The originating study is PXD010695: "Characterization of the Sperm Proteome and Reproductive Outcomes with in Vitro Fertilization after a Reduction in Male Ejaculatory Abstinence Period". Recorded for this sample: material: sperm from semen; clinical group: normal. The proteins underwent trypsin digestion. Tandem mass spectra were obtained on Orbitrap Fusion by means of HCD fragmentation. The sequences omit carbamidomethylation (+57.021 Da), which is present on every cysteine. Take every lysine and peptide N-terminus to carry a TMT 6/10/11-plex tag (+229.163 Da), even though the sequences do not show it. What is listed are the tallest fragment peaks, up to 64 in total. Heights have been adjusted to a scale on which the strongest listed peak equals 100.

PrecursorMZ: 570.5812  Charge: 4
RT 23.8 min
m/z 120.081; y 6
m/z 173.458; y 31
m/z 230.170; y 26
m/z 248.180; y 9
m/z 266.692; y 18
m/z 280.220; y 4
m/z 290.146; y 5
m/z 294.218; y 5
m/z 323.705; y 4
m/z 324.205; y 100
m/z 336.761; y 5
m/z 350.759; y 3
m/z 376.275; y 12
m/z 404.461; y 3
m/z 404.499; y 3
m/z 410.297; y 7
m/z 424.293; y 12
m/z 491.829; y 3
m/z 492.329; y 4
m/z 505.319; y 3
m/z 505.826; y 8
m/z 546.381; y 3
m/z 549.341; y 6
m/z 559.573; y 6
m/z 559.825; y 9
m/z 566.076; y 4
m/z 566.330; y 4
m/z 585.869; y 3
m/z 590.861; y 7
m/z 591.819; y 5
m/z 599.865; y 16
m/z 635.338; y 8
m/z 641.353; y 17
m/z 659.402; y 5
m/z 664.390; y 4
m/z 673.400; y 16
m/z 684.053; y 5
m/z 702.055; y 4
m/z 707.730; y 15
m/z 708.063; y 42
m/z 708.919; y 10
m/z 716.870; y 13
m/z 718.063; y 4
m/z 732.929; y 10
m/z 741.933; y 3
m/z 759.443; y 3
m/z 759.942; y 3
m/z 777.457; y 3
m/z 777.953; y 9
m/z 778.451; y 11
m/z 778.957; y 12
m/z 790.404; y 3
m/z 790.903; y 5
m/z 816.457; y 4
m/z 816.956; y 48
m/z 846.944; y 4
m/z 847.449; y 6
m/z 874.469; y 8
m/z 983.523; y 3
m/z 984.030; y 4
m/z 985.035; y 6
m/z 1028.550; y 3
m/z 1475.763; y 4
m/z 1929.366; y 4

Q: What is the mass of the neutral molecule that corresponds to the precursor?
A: The m/z less the proton mass (1.00728), all multiplied by 4, is 2278.296 Da.

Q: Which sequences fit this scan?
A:
1. KLFYSTFATDDRK | 99%

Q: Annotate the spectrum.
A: 120.081 (Imm-F); 230.170 (whole tag); 266.692 (y2++); 294.218 (b1++); 324.205 (y3++); 350.759 (b2++); 376.275 (y1); 424.293 (b3++); 505.826 (b4++); 549.341 (b5++); 566.076 (prec-H2O++++); 566.330 (prec-NH3++++); 590.861 (b6-H2O++); 591.819 (y8++); 599.865 (b6++); 635.338 (y9++); 664.390 (b7-H2O++); 673.400 (b7++); 708.919 (b8++); 716.870 (y10++); 759.443 (b9++); 759.942 (b9++ iso1); 790.404 (y11++); 790.903 (y11++ iso1); 816.956 (b10++); 846.944 (y12++); 847.449 (y12++ iso1); 874.469 (b11++)

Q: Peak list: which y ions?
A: y1, y2, y3, y8, y9, y10, y11 and y12.

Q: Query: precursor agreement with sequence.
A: By calculation the m/z is 570.5805, which means an error of +1.2 ppm.

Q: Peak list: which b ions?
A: b1, b2, b3, b4, b5, b6, b7, b8, b9, b10 and b11.

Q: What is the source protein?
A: Enoyl-CoA hydratase, mitochondrial (ECHS1, P30084), residues 261 to 273.